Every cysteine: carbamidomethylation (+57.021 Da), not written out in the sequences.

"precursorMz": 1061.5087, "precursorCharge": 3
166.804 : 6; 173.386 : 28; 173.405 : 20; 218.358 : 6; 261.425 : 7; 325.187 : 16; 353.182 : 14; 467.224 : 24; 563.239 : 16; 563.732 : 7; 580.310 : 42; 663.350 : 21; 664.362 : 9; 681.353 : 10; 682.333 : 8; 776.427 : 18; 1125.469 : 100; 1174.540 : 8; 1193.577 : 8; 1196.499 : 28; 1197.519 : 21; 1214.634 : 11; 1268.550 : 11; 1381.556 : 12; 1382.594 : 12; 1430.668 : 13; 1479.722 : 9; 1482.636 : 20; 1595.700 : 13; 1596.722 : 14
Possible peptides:
* (pyro)-QAGINITLSSASFNTVITNAAPCTSSQASCK [0.90]
Mods: cyclisation to pyroglutamate on the N-terminus
Chemical formula: C132H216N38O49S2
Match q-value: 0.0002
Organism: Ferrimicrobium acidiphilum
Measured neutral mass: 3181.504 Da
Annotated peaks:
* 325.19 = a(4)
* 353.18 = b(4)
* 467.22 = b(5)
* 563.24 = y(10)++
* 580.31 = b(6)
* 663.35 = b(7)-H2O
* 681.35 = b(7)
* 776.43 = b(8)-H2O
* 1125.47 = y(10)
* 1196.50 = y(11)
* 1482.64 = y(14)
* 1595.70 = y(15)

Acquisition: The sample originates from Ferrimicrobium acidiphilum DSM 19497. Sample conditions: run type: fraction series; strain: DSM 19497; material: cells; fraction: basic reverse phase fraction 07. Enzyme used for proteolysis: trypsin. For these measurements the instrument was Orbitrap Fusion and fragmentation was done by HCD.